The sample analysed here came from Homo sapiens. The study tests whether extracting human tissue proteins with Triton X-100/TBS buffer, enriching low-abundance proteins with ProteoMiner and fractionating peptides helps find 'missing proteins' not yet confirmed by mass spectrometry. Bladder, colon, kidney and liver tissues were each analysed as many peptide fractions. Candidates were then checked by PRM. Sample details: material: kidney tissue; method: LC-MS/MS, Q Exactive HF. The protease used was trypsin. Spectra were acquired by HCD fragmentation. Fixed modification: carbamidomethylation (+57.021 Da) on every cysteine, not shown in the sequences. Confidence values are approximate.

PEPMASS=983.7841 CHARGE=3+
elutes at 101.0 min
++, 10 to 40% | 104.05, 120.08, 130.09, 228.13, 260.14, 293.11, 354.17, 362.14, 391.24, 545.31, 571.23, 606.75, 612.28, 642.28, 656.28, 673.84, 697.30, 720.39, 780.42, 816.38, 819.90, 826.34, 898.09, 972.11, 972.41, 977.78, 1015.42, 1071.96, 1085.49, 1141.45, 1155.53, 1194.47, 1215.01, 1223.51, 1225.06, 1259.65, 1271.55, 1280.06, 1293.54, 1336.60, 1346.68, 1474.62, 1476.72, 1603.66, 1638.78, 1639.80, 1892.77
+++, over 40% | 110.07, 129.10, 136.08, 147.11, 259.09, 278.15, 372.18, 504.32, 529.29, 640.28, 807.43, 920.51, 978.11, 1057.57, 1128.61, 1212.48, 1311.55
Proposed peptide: EELMHGEEADAVYESMAHLSTDLLMK, 99%
Formula: C125H197N31O45S3 | Precursor error: +2.1 ppm | Intensity explained: 86% | Backbone bonds with an ion: 20 of 25 | Protein: Phosphoinositide 3-kinase adapter protein 1 (PIK3AP1, Q6ZUJ8) | Protein's organism: Homo sapiens | Precursor neutral mass: 2948.330 Da
Peaks accounted for: y1 147.11, y2 278.15, y3 391.24, y4 504.32, y6 720.39, y7 807.43, y8 920.51, y9 1057.57, y9 2+ 529.29, y10 1128.61, y11 1259.65, y12 1346.68, y12 2+ 673.84, y14 1638.78, y14 2+ 819.90, y21 2+ 1155.53, b2 259.09, b3 372.18, b5 640.28, b6 697.30, b7 826.34, b10 1141.45, b10 2+ 571.23, b11 1212.48, b11 2+ 606.75, b12 1311.55, b12 2+ 656.28, b13 1474.62, b14 1603.66, b17 1892.77, b18 2+ 1015.42, b19 2+ 1071.96, b22 2+ 1223.51, b23 2+ 1280.06, b24 2+ 1336.60, y1-H2O 129.10, y1-NH3 130.09, y2-H2O 260.14, b3-H2O 354.17, b11-H2O 1194.47, b12-H2O 1293.54, a5 612.28, precursor-H2O 3+ 977.78, precursor-NH3 3+ 978.11, YE internal 293.11, imm(M) 104.05, imm(H) 110.07, imm(Y) 136.08, y14 13C 1639.80